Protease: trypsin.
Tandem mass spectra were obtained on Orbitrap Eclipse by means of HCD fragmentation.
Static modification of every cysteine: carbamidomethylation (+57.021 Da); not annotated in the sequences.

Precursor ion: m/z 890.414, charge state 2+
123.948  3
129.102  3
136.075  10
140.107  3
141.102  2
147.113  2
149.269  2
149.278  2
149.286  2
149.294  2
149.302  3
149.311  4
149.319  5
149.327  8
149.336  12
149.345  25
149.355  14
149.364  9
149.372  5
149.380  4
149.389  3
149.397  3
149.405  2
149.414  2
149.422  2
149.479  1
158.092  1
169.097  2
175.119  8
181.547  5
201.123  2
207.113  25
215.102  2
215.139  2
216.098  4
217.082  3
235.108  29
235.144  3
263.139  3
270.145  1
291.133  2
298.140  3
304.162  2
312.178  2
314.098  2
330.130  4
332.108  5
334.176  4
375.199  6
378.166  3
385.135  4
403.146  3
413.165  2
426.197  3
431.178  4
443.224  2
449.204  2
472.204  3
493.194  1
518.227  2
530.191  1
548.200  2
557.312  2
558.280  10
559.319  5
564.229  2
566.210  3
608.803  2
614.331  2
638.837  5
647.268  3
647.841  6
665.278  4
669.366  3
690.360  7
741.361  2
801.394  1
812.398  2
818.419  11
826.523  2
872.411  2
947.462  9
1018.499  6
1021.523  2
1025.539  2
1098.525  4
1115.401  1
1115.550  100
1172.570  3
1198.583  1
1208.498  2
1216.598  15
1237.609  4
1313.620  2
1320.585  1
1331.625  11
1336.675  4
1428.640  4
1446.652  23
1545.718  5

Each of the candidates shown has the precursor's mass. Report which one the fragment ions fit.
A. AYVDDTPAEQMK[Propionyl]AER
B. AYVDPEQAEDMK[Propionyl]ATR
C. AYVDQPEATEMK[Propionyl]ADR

Choice A (AYVDDTPAEQMK[Propionyl]AER). b and y ions matched to peaks: 20 for A, 7 for B and 7 for C.

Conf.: 90%
Peak labels:
| m/z | ion |
|---|---|
| 136.075 | imm Y |
| 141.102 | internal-PA-CO |
| 158.092 | y1-NH3 |
| 169.097 | internal-PA |
| 175.119 | y1 |
| 207.113 | a2 |
| 215.102 | internal-VD |
| 217.082 | internal-DT |
| 235.108 | b2 |
| 235.144 | internal-YV-CO |
| 263.139 | internal-YV |
| 270.145 | internal-TPA |
| 298.140 | internal-PAE |
| 304.162 | y2 |
| 314.098 | internal-DDT-H2O |
| 330.130 | internal-VDD |
| 332.108 | internal-DDT |
| 334.176 | b3 |
| 375.199 | y3 |
| 378.166 | internal-YVD |
| 426.197 | internal-PAEQ |
| 431.178 | internal-VDDT |
| 449.204 | b4 |
| 493.194 | internal-YVDD |
| 558.280 | y9²⁺ |
| 559.319 | y4 |
| 564.229 | b5 |
| 608.803 | y10²⁺ |
| 647.268 | b6-H2O |
| 665.278 | b6 |
| 690.360 | y5 |
| 741.361 | internal-PAEQMK[Propionyl] |
| 801.394 | y6-NH3 |
| 818.419 | y6 |
| 947.462 | y7 |
| 1018.499 | y8 |
| 1098.525 | y9-NH3 |
| 1115.550 | y9 |
| 1198.583 | y10-H2O |
| 1216.598 | y10 |
| 1313.620 | y11-H2O |
| 1331.625 | y11 |
| 1428.640 | y12-H2O |
| 1446.652 | y12 |
| 1545.718 | y13 |